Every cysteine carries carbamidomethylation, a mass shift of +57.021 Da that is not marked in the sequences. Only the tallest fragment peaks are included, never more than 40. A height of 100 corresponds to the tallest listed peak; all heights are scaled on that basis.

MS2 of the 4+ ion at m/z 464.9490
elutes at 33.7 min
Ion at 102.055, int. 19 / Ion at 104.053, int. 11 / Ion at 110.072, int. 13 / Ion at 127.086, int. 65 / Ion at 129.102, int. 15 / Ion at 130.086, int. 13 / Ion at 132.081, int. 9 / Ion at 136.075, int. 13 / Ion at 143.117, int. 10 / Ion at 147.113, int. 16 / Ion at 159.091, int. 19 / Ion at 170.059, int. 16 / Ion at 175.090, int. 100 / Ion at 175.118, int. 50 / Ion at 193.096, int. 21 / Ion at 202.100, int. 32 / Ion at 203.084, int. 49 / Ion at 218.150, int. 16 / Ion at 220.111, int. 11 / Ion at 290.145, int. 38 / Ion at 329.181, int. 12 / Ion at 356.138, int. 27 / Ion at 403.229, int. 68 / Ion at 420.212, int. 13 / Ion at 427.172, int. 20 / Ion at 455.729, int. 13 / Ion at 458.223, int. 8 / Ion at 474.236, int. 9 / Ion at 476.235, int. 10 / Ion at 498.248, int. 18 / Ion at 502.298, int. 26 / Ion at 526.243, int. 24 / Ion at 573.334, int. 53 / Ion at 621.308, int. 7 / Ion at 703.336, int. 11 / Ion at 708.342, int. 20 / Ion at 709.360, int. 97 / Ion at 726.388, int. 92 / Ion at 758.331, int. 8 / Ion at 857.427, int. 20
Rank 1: WEYDHHPEEGTEEAK
Confidence: 0.60
Observed mass: 1855.767 Da
Ions assigned: y1 147.113, y2 218.150, y4 476.235, y1-H2O 129.102, y1-NH3 130.086, y3-H2O 329.181, y4-H2O 458.223, immonium E 102.055, immonium H 110.072, immonium Y 136.075, immonium W 159.091
Likely co-fragmented peptide: AM(+15.99)HAVIDR [z=2] - y1 175.118, y2 290.145, b3 356.138, y3 403.229, y4 502.298, b5 526.243, y5 573.334, y7 857.427

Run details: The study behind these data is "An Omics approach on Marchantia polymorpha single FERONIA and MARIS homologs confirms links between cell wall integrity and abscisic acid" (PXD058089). This one is from Marchantia polymorpha. Recorded for this sample: run type: fraction series; material: thallus with rhizoids; pooled conditions: Tak-1, Tak-2, Mpfer-1, Mpmri-1; extract: strong cation exchange fractionation; fraction: SCX fraction 7. Proteolytic enzyme: trypsin. Mass spectrometer: Q Exactive Plus. Fragmentation method: HCD.